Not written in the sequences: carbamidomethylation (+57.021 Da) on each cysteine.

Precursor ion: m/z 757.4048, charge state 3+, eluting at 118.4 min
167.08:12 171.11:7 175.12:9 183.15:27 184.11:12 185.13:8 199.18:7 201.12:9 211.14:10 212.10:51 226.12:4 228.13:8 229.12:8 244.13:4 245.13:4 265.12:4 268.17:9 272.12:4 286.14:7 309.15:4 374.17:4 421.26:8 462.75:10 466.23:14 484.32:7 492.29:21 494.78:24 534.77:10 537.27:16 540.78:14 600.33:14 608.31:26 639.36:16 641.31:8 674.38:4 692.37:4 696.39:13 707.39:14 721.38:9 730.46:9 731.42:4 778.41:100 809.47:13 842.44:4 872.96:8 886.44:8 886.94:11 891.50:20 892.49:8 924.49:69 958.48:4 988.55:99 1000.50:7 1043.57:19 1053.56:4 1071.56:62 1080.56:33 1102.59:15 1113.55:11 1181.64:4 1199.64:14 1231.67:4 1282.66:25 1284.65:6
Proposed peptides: {"LAVHAFGLDFPNPIGLAAGFDK": 0.99}
Mods: none
Molecular formula: C108H160N26O28
Share of listed intensity explained: 77%
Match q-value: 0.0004
Observed mass: 2269.193 Da
Fragment matches: {"466.23": "y4", "537.27": "y5", "608.31": "y6", "721.38": "y7", "778.41": "y8", "891.50": "y9", "988.55": "y10", "494.78": "y10^2+", "1102.59": "y11", "1199.64": "y12", "600.33": "y12^2+", "185.13": "b2", "421.26": "b4", "492.29": "b5", "639.36": "b6", "696.39": "b7", "809.47": "b8", "924.49": "b9", "462.75": "b9^2+", "1071.56": "b10", "1282.66": "b12", "244.13": "y2-H2O", "1181.64": "y12-H2O", "1053.56": "b10-H2O", "1043.57": "a10", "171.11": "internal AV", "183.15": "internal PI-CO", "184.11": "internal PN-CO", "201.12": "internal LD-CO", "211.14": "internal PI", "212.10": "internal PN", "229.12": "internal LD", "245.13": "internal FP", "268.17": "internal PIG", "286.14": "internal GLD", "309.15": "internal PNP"}

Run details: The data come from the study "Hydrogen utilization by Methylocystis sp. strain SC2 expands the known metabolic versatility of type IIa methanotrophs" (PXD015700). Biological source: Methylocystis hydrogenophila. Conditions of this sample: strain: SC2; material: cells. The proteins had been digested by trypsin. Instrument: Q Exactive.